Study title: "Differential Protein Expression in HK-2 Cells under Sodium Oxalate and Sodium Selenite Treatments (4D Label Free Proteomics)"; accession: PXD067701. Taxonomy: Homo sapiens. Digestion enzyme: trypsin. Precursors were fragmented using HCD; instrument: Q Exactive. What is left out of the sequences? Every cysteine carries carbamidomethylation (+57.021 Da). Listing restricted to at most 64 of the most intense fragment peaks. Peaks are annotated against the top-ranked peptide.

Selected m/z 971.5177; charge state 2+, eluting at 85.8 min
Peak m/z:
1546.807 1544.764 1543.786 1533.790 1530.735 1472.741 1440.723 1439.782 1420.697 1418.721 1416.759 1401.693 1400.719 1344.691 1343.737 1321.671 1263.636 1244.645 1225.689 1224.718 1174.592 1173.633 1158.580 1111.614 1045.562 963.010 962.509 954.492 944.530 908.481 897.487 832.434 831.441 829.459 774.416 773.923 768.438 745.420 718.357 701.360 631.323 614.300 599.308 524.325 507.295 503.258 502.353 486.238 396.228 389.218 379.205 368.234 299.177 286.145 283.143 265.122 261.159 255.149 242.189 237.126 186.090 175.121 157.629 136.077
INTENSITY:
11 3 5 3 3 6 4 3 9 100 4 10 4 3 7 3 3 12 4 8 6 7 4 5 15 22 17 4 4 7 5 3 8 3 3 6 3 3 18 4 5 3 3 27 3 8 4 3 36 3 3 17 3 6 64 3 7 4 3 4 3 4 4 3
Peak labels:
- y1+, 175.12
- y6+, 745.42
- y7+, 908.48
- y8+, 1045.56
- y10+, 1244.65
- y11+, 1343.74
- y12+, 1472.74
- y13+, 1543.79
- b3+, 286.15
- b6+, 599.31
- b9+, 897.49
- y10-NH3++, 614.30
- prec-H2O++, 962.51
- prec-NH3++, 963.01
- imm Y, 136.08
Suggested sequence: EGVLAEVAQHYQDTLIR (0.75); or something else (0.25)